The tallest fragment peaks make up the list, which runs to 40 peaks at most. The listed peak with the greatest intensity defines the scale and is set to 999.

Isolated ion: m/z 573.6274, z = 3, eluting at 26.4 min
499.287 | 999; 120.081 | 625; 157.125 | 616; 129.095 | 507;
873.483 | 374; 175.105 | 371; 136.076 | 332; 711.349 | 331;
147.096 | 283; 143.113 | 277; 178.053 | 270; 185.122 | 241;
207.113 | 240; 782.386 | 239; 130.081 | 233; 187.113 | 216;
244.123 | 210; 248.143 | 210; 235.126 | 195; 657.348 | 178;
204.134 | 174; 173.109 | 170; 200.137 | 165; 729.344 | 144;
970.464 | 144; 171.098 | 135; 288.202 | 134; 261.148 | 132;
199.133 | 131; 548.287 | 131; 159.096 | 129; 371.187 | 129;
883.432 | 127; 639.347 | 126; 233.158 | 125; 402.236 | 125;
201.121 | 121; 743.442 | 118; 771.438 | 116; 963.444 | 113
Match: [+57.0215]-LKGEATVSFDDPPSAK - unlikely, 20%; or LKGE[+57.0215]ATVSFDDPPSAK - unlikely, 10%; or another sequence or form - likely, 70%
Precursor neutral mass: 1717.860 Da
Labelled peaks for the first candidate: 499.287 y5, 120.081 immonium F, 729.344 y7, 639.347 b6-H2O, 402.236 y4, 963.444 y9

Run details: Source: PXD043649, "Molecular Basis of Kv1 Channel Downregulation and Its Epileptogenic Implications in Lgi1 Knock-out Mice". Taxon: Mus musculus. Sample conditions: extract: anti-Kv1.2 immunoprecipitate (CHAPS-solubilised). Digestion enzyme: trypsin. The instrument used was Q Exactive.